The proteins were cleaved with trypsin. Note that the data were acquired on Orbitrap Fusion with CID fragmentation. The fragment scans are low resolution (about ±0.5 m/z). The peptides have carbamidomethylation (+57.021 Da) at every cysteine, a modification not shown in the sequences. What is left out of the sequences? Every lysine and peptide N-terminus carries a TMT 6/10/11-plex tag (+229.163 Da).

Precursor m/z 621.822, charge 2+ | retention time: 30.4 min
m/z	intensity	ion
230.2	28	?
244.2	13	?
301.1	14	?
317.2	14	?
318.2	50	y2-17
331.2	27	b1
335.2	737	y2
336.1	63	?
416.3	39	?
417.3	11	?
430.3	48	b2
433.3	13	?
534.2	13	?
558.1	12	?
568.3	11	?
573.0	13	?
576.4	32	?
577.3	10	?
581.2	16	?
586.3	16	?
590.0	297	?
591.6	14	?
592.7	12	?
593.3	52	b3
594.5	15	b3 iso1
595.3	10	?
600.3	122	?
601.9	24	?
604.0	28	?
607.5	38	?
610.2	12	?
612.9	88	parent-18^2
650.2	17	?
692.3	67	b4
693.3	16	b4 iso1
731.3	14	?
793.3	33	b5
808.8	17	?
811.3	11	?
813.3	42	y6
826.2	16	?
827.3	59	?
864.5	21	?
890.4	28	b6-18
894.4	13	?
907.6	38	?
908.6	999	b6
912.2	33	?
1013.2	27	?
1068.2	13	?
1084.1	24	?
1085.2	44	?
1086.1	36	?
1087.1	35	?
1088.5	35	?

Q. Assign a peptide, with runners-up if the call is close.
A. TVYVTDCR (prob. 0.99)

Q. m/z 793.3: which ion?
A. Identity of m/z 793.3: b5 - the first 5 residues (TVYVT), charge 1+.

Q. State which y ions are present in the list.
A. y2 and y6.

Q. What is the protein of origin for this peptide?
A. Zinc finger protein 618 (ZNF618, Q5T7W0), residues 613 to 620.

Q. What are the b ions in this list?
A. b1, b2, b3, b4, b5 and b6.